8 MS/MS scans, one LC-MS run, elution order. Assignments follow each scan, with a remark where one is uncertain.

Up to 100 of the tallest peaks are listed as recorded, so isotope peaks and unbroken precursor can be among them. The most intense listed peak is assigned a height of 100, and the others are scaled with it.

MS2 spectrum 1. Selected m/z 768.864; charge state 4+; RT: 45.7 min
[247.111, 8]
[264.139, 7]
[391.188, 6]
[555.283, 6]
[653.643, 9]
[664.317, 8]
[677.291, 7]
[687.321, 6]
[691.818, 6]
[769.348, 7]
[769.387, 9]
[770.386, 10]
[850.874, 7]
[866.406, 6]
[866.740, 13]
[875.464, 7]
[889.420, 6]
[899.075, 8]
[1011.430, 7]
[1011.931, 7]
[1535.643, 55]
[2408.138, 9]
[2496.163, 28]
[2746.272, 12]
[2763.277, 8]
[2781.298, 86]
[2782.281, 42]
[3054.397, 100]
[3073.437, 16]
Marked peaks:
391.188	y3
875.464	y7
555.283	y9++
691.818	y12++
2496.163	y23
2781.298	y26
866.406	b8
2763.277	y26-H2O
264.139	a2
2782.281	y26 iso1
Likeliest peptide: QYPSTSTTVEGHTDSVGTDAYN[+0.9840]QKLSER
Chance of being right: 0.45
Other candidates: QYPSTSTTVEGHTDSVGTDAYNQ[+0.9840]KLSER 0.10; QYPSTSTTVEGHTDSVGTDAYNQKLSER with an M+1 precursor 0.10

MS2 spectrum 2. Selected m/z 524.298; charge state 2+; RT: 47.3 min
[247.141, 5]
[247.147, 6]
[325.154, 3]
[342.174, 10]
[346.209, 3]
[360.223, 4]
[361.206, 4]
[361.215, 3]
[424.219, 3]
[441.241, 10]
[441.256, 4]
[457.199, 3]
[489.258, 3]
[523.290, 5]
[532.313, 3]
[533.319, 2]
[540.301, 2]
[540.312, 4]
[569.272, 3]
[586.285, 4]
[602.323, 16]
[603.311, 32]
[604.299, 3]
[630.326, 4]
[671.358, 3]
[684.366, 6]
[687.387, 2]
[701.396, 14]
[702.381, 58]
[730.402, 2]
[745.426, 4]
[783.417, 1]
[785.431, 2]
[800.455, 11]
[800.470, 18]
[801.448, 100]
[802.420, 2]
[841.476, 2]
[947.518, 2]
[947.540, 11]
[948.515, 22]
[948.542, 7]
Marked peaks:
361.206	y3
489.258	y4
603.311	y5
702.381	y6
801.448	y7
948.515	y8
247.147	b2
346.209	b3
687.387	b6
586.285	y5-NH3
Likeliest peptide: VFVVNQVN[+0.9840]K
Chance of being right: 0.85
Other candidates: VFVVN[+0.9840]QVNK 0.05
Localization is not certain.

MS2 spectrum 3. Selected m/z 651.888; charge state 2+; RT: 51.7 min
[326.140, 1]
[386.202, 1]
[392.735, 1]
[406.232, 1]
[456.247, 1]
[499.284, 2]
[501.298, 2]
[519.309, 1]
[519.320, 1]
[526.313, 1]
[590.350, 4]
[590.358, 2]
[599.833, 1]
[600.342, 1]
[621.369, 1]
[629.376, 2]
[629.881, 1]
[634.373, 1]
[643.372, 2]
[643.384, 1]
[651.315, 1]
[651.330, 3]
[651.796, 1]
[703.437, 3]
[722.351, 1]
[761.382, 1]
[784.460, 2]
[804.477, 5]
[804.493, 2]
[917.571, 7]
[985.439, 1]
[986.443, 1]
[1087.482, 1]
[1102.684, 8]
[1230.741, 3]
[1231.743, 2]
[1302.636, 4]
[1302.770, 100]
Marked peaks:
406.232	y4
519.309	y5
590.350	y6
703.437	y7
804.477	y8
917.571	y9
1102.684	y10
386.202	b3
499.284	b4
600.342	b5
784.460	b7
392.735	b7++
501.298	y5-H2O
526.313	b10-H2O++
643.372	parent-NH3++
1302.770	parent
Likeliest peptide: AEK[+57.0215]ITLALATSK
Chance of being right: 0.75

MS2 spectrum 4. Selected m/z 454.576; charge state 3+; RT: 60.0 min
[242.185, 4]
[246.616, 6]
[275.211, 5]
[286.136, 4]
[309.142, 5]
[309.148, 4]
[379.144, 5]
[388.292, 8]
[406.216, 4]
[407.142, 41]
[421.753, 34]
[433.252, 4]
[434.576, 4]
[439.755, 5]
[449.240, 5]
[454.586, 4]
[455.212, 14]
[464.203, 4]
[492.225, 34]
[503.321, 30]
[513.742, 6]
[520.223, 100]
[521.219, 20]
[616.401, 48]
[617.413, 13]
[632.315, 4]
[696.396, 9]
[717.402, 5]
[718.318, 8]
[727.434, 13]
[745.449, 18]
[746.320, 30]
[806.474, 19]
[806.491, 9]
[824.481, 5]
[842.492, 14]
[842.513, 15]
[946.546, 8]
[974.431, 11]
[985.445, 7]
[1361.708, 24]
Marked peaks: nothing assigned
Likeliest peptide: unidentified

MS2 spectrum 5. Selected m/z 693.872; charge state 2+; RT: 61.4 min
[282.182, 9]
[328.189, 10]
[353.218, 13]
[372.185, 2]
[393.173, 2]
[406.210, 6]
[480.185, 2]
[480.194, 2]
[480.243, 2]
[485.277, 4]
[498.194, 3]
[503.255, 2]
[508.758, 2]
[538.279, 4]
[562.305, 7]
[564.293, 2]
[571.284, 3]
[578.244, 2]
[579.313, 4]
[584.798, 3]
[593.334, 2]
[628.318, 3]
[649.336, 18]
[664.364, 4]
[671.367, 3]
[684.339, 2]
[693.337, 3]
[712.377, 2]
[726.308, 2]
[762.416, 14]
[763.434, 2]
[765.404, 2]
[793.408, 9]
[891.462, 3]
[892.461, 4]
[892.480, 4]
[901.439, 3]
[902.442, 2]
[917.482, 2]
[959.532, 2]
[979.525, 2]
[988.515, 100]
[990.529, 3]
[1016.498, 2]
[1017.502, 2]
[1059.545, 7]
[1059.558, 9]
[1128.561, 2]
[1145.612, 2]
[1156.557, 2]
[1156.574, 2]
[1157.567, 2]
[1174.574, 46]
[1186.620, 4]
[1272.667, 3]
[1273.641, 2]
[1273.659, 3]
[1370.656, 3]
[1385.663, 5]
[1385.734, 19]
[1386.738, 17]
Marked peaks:
406.210	y3
562.305	y5
649.336	y6
762.416	y7
891.462	y8
988.515	y9
1059.545	y10
1174.574	y11
1273.641	y12
328.189	b3
1156.574	y11-H2O
628.318	y12-H2O++
1386.738	parent
372.185	int SGVQ
Likeliest peptide: IVS[+27.9949]APELSGVQMK
Chance of being right: 0.90

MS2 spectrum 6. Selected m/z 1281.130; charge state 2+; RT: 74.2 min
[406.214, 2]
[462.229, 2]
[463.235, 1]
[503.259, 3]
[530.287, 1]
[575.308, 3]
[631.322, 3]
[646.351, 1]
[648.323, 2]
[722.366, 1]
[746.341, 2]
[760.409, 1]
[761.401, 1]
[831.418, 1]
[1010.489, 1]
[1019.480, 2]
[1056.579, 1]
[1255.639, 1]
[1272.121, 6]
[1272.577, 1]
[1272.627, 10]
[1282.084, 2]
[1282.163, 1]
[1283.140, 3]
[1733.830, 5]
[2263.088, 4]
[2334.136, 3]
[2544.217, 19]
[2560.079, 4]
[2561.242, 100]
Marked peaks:
406.214	y3
503.259	y4
631.322	y5
746.341	y6
1019.480	y9
2263.088	y20
2334.136	y21
462.229	b4
575.308	b5
646.351	b6
760.409	b7
1272.121	parent-H2O++
2561.242	parent
1272.627	parent-H2O++ iso1
Likeliest peptide: NLAYIANSGPLWQNTTADQPGW[+15.9949]K
Chance of being right: 0.45
Other candidates: NLAYIANSGPLWQNTTADQP[+15.9949]GWK 0.30
Localization is not certain.

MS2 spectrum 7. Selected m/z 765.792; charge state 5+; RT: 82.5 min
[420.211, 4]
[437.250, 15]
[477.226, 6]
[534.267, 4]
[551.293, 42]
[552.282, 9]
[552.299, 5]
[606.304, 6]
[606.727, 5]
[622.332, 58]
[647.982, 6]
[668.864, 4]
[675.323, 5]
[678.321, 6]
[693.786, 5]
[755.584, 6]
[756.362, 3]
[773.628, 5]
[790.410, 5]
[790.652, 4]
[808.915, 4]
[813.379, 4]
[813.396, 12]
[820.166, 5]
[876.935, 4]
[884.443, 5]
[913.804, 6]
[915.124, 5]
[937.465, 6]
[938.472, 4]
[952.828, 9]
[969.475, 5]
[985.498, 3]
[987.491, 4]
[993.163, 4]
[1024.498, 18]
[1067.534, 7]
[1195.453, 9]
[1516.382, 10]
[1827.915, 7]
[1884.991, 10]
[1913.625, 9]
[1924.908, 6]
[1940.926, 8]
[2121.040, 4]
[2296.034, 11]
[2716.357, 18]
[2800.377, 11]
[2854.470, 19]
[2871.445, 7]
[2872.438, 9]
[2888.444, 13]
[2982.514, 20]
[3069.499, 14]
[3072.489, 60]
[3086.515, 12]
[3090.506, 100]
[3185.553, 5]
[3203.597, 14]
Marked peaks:
437.250	y3
551.293	y4
622.332	y5
937.465	y8
1884.991	y17
2854.470	y25
2982.514	y26
1940.926	b16
2716.357	b23
2888.444	b25
3090.506	b27
3203.597	b28
534.267	y4-NH3
678.321	b6-H2O
477.226	b8-H2O++
1067.534	b9-NH3
2800.377	b24-NH3
2871.445	b25-NH3
3072.489	b27-H2O
3185.553	b28-H2O
552.299	y4 iso1
938.472	y8 iso1
2872.438	b25-NH3 iso1
Likeliest peptide: QHVETTFQISSLHW[+3.9949]QNPEITHVVTASDIANYVR
Chance of being right: 0.35

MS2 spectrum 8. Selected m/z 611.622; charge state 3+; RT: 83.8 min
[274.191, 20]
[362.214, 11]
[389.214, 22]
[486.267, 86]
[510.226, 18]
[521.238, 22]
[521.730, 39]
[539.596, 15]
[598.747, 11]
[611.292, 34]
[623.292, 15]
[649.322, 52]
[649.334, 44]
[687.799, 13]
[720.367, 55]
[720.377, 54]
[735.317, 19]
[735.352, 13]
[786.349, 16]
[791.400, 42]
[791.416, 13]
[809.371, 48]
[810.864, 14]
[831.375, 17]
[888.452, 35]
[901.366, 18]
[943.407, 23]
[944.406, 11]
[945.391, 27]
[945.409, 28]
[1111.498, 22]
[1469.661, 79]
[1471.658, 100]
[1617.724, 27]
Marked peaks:
274.191	y2
389.214	y3
486.267	y4
649.334	y5
720.367	y6
791.400	y7
888.452	y8
687.799	y12++
1471.658	y13
362.214	b3
945.391	b8
Likeliest peptide: TLFPEFADPAAYPDVR with an aluminium ion in place of three protons (+23.958 Da) (unlocalised)
Chance of being right: 0.90

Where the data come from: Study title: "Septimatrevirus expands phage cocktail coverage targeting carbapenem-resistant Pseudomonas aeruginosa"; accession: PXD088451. The sample was digested using trypsin. These spectra were measured on timsTOF HT.